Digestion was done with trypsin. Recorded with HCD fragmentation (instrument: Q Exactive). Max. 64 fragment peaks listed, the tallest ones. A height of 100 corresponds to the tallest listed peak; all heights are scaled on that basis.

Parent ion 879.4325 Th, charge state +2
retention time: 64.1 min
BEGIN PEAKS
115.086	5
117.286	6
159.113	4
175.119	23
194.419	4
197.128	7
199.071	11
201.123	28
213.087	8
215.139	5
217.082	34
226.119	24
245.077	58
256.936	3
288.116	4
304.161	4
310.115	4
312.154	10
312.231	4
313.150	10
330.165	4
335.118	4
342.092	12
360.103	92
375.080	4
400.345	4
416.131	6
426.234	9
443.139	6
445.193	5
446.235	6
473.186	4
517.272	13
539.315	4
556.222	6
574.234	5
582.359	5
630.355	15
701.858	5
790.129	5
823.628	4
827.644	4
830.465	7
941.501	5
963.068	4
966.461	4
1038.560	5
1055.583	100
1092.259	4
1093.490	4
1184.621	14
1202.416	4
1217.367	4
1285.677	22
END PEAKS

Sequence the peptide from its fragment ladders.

For the precursor at m/z 879.4325 in charge state 2+, the neutral mass is 1756.850 Da.

From the C-terminus, the y series, with water plus one proton (19.018) as its origin:
y1 175.119: +156.101 = R
y2 304.161: +129.042 = E
y4 446.235: +142.074 = perhaps A + A
y5 517.272: +71.037 = A
y6 630.355: +113.083 = L/I
y8 830.465: +200.110 = a gap consistent with L/I + S, or T + V
y10 1055.583: +225.118 = a gap consistent with P + Q
y11 1184.621: +129.038 = E
y12 1285.677: +101.056 = T
How far from the last y ion to MH+? 472.18 = a gap, left open

Start at 1.007 (a proton) and follow the b series from the N-terminus:
b2 245.077: +244.070 = a gap consistent with D + E, or M(+15.99) + P
b3 360.103: +115.026 = D
b4 473.186: +113.083 = L/I
b5 574.234: +101.048 = T

Combined: [244.070 Da]DLTE[225.118 Da][200.110 Da]LA[142.074 Da]ER. These steps give only the mass of each gap. I and L are not distinguished.

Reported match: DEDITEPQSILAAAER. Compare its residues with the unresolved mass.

244.070 Da is DE, whose residues add up to 244.070.
225.118 Da is PQ, whose residues add up to 225.111.
200.110 Da is SI, whose residues add up to 200.116.
142.074 Da is AA, whose residues add up to 142.074.
Whole peptide: calculated 1756.848 Da, measured 1756.850.

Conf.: secure, 99%
Matched peaks:
mz,ion
175.12,y1+
197.13,internal-IT-H2O
201.12,internal-SI
215.14,internal-IT
217.08,a2+
226.12,internal-PQ
245.08,b2+
304.16,y2+
312.15,internal-DIT-H2O
313.15,internal-PQS
330.17,internal-DIT
342.09,b3-H2O+
360.10,b3+
426.23,internal-PQSI
445.19,a4+
446.24,y4+
473.19,b4+
517.27,y5+
539.32,internal-PQSIL
556.22,b5-H2O+
574.23,b5+
630.36,y6+
830.47,y8+
941.50,y9-NH3+
1038.56,y10-NH3+
1055.58,y10+
1184.62,y11+
1285.68,y12+